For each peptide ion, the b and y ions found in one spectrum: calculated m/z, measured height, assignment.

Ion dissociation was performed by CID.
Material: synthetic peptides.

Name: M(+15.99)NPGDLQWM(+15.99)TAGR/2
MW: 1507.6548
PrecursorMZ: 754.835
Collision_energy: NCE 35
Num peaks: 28
232.140 2 y2
262.086 9 b2
303.178 2 y3
359.138 1 b3
369.174 1 y6^2
404.225 9 y4
416.160 1 b4
433.203 1 y7^2
489.745 1 y8^2
531.187 8 b5
547.258 1 y9^2
551.261 8 y5
624.296 100 y11^2
644.271 7 b6
681.317 2 y12^2
737.340 24 y6
772.329 5 b7
865.398 16 y7
958.409 5 b8
978.483 16 y8
1093.510 4 y9
1105.444 4 b9
1150.531 4 y10
1206.492 1 b10
1247.584 34 y11
1277.529 3 b11
1334.550 1 b12
1361.627 1 y12

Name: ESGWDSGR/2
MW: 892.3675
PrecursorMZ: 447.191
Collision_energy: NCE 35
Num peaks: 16
175.119 2 y1
217.082 2 b2
232.140 13 y2
274.103 1 b3
310.643 6 y5^2
319.172 35 y3
339.154 9 y6^2
382.670 1 y7^2
434.199 100 y4
460.183 1 b4
575.210 1 b5
620.279 3 y5
662.242 1 b6
677.300 8 y6
719.263 1 b7
764.332 1 y7

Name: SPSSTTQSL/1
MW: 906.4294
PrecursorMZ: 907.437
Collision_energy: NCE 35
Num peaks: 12
272.124 4 b3
347.193 7 y3
359.156 10 b4
448.240 5 y4
460.204 15 b5
549.288 11 y5
561.251 20 b6
636.320 39 y6
689.310 100 b7
723.352 32 y7
776.342 69 b8
820.405 25 y8

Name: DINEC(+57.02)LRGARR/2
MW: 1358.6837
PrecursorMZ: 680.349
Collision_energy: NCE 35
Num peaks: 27
229.118 1 b2
308.194 1 y5^2
331.220 1 y2
343.161 1 b3
364.736 2 y6^2
402.257 1 y3
444.751 16 y7^2
451.213 1 b7^2
459.279 8 y4
472.204 2 b4
479.724 3 b8^2
509.272 6 y8^2
515.243 1 b9^2
566.294 8 y9^2
593.293 39 b10^2
622.836 100 y10^2
632.234 7 b5
728.464 1 y6
745.319 1 b6
888.494 1 y7
901.420 10 b7
958.441 2 b8
1017.537 1 y8
1029.478 6 b9
1131.580 1 y9
1185.579 88 b10
1244.664 1 y10

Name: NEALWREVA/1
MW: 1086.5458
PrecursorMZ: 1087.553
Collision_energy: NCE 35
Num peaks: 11
315.130 7 b3
428.214 6 b4
474.267 4 y4
614.293 5 b5
660.346 4 y5
770.394 32 b6
773.430 4 y6
844.468 100 y7
899.437 37 b7
973.510 5 y8
998.505 39 b8

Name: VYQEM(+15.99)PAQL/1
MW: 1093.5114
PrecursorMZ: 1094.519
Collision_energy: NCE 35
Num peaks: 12
331.198 1 y3
391.198 1 b3
428.250 26 y4
520.240 2 b4
575.286 12 y5
667.276 47 b5
704.328 5 y6
764.328 3 b6
832.387 10 y7
835.365 21 b7
963.424 100 b8
995.450 2 y8

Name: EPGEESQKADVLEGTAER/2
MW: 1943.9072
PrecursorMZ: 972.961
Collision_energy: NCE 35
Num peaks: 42
284.124 1 b3
304.162 1 y2
375.199 4 y3
413.167 2 b4
476.246 3 y4
495.249 1 y9^2
533.268 37 y5
542.209 2 b5
585.767 1 b11^2
594.815 2 y11^2
629.241 2 b6
642.309 1 b12^2
662.310 20 y6
702.360 13 y13^2
706.831 1 b13^2
735.341 1 b14^2
757.300 8 b7
766.881 27 y14^2
775.394 29 y7
821.384 1 b16^2
831.402 7 y15^2
859.913 100 y16^2
874.463 48 y8
885.395 4 b8
956.432 12 b9
989.490 32 y9
1060.527 56 y10
1071.459 10 b10
1170.527 8 b11
1188.622 29 y11
1283.611 5 b12
1316.680 7 y12
1403.713 16 y13
1412.654 7 b13
1469.675 1 b14
1532.755 6 y14
1570.723 1 b15
1641.760 1 b16
1661.798 1 y15
1718.819 1 y16
1770.803 3 b17
1815.872 1 y17

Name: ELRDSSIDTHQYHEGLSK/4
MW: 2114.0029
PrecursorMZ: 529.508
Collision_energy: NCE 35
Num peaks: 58
174.118 1 y3^2
200.121 1 b3^2
224.122 1 y6^3
234.145 2 y2
243.134 1 b2
267.150 1 y5^2
278.477 1 y7^3
301.151 1 b5^2
321.163 1 y8^3
335.680 3 y6^2
344.667 1 b6^2
347.229 1 y3
366.849 6 y9^3
385.519 1 b10^3
399.235 1 b3
400.532 63 y10^3
404.250 7 y4
417.211 3 y7^2
428.206 1 b11^3
438.874 16 y11^3
458.722 2 b8^2
476.569 18 y12^3
481.241 3 y8^2
482.560 2 b12^3
505.579 4 y13^3
514.262 3 b4
533.293 3 y5
534.590 2 y14^3
549.770 13 y9^2
571.261 5 b14^3
572.932 1 y15^3
577.775 1 b10^2
590.268 2 b15^3
600.294 17 y10^2
601.294 15 b5
627.962 3 b16^3
641.805 3 b11^2
656.973 9 b17^3
657.807 100 y11^2
670.352 25 y6
688.326 13 b6
714.349 20 y12^2
723.336 1 b12^2
757.865 3 y13^2
791.866 1 b13^2
801.381 3 y14^2
801.410 3 b7
833.415 2 y7
856.387 1 b14^2
858.895 1 y15^2
884.898 1 b15^2
916.437 7 b8
941.440 1 b16^2
961.474 2 y8
1017.485 1 b9
1098.533 1 y9
1154.544 1 b10
1282.602 1 b11

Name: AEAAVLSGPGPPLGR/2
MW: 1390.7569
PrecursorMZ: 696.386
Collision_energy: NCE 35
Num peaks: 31
201.087 1 b2
232.140 7 y2
272.124 6 b3
343.161 10 b4
345.224 5 y3
347.206 1 y7^2
375.716 1 y8^2
419.233 1 y9^2
442.230 24 b5
442.277 24 y4
475.775 1 y10^2
525.309 3 y11^2
539.330 29 y5
555.314 35 b6
560.827 4 y12^2
596.346 15 y13^2
596.352 15 y6
642.346 42 b7
693.404 8 y7
750.426 100 y8
796.420 2 b9
837.458 80 y9
853.441 23 b10
950.494 71 b11
950.542 71 y10
1047.547 2 b12
1049.610 11 y11
1120.647 3 y12
1160.631 24 b13
1191.684 3 y13
1217.652 8 b14

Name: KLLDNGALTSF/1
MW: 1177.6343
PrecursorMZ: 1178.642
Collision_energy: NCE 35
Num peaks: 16
354.166 1 y3
355.270 3 b3
467.250 6 y4
470.297 21 b4
538.287 3 y5
584.340 18 b5
595.309 3 y6
641.362 10 b6
709.352 14 y7
712.399 37 b7
824.378 4 y8
825.483 100 b8
926.531 94 b9
937.463 9 y9
1013.563 79 b10
1050.547 7 y10

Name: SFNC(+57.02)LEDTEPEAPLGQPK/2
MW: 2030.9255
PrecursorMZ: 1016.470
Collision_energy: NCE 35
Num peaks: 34
349.151 1 b3
372.224 1 y3
429.246 3 y4
509.181 3 b4
533.282 1 y10^2
542.330 3 y5
622.265 4 b5
639.382 33 y6
641.320 2 y12^2
710.420 13 y7
751.308 5 b6
762.383 1 y14^2
839.462 2 y8
842.398 4 y15^2
866.335 7 b7
899.420 3 y16^2
936.515 100 y9
967.383 9 b8
1065.557 18 y10
1096.425 24 b9
1166.605 10 y11
1193.478 1 b10
1281.632 15 y12
1322.521 5 b11
1393.558 17 b12
1410.675 10 y13
1490.610 1 b13
1523.759 3 y14
1603.694 3 b14
1660.716 1 b15
1683.789 1 y15
1788.775 9 b16
1797.832 1 y16
1885.827 1 b17

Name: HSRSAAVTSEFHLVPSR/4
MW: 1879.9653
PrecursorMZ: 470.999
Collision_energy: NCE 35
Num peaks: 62
156.749 1 b4^3
175.119 4 y1
180.106 1 y3^2
180.428 1 b5^3
191.103 1 b3^2
204.107 1 b6^3
225.098 1 b2
229.640 1 y4^2
234.619 2 b4^2
237.130 1 b7^3
262.151 1 y2
270.138 2 b5^2
285.833 2 y7^3
286.182 2 y5^2
305.656 6 b6^2
342.837 2 b10^3
354.711 30 y6^2
355.191 30 b7^2
359.204 40 y3
381.199 2 b3
391.540 3 y10^3
391.860 3 b11^3
405.714 15 b8^2
424.563 2 y11^3
428.245 100 y7^2
437.546 93 b12^3
448.242 2 y12^3
449.230 9 b9^2
458.272 46 y4
475.241 11 b13^3
500.932 2 y14^3
508.264 16 b14^3
513.752 61 b10^2
536.283 12 y9^2
539.268 4 b5
540.615 2 b15^3
552.965 5 y15^3
569.625 6 b16^3
571.356 63 y5
581.976 26 y16^3
586.807 49 y10^2
587.286 49 b11^2
610.306 9 b6
636.341 5 y11^2
655.815 18 b12^2
671.859 2 y12^2
707.378 1 y13^2
708.415 5 y6
709.374 7 b7
712.357 2 b13^2
750.894 1 y14^2
761.892 2 b14^2
810.418 1 b15^2
810.422 1 b8
855.484 1 y7
872.460 1 y16^2
897.454 1 b9
984.526 1 y8
1026.496 2 b10
1071.558 1 y9
1172.606 1 y10
1173.565 1 b11

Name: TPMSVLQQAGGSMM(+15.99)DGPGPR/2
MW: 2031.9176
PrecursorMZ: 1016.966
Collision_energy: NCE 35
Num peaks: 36
329.193 1 y3
330.148 1 b3
417.180 3 b4
426.246 9 y4
483.267 50 y5
516.249 10 b5
539.226 1 y11^2
598.294 12 y6
629.333 13 b6
745.330 14 y7
757.391 17 b7
759.345 4 y15^2
852.396 5 y17^2
876.370 15 y8
885.450 26 b8
917.916 6 y18^2
956.487 61 b9
963.402 17 y9
966.442 2 y19^2
1020.424 2 y10
1070.530 6 b11
1077.445 100 y11
1148.482 66 y12
1157.562 4 b12
1276.541 38 y13
1288.602 4 b13
1404.599 30 y14
1435.638 5 b14
1517.683 35 y15
1550.665 34 b15
1607.686 5 b16
1616.752 5 y16
1703.784 5 y17
1761.760 2 b18
1834.824 1 y18
1858.813 1 b19

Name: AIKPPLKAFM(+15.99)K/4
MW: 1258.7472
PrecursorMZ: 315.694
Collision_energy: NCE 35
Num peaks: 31
147.113 4 y1
157.115 21 b3^2
185.128 10 b2
205.642 1 b4^2
214.121 1 y5^3
221.112 1 y3^2
250.174 1 b7^3
251.816 1 y6^3
254.168 2 b5^2
256.630 2 y4^2
273.853 1 b8^3
284.167 4 y7^3
294.148 7 y2
313.223 1 b3
320.678 2 y5^2
322.876 1 b9^3
359.216 100 y9^3
377.220 12 y6^2
396.911 83 y10^3
410.276 2 b4
425.746 22 y7^2
441.217 1 y3
474.273 40 y8^2
507.329 1 b5
512.254 2 y4
538.320 1 y9^2
557.328 1 b10^2
594.862 1 y10^2
620.413 1 b6
640.349 1 y5
819.545 1 b8